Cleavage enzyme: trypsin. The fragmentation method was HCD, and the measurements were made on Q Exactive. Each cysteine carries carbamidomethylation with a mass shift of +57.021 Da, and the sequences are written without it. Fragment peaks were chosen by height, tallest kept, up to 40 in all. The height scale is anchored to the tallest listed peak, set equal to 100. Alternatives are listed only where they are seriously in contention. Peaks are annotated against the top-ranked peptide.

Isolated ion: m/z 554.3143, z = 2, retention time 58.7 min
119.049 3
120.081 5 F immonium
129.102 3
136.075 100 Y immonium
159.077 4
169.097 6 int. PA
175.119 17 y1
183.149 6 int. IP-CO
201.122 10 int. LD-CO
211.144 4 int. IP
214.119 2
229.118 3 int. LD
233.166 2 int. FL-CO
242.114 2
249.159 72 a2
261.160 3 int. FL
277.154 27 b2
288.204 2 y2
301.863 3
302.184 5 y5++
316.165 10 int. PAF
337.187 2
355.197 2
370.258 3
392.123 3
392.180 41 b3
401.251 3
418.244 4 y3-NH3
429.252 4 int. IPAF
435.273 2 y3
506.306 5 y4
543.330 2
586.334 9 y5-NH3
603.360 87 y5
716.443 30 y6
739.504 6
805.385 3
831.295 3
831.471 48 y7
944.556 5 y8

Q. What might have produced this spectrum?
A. YLDIPAFLR
Probability: 0.99
Alternatives: none close

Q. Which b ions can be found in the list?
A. b2 and b3.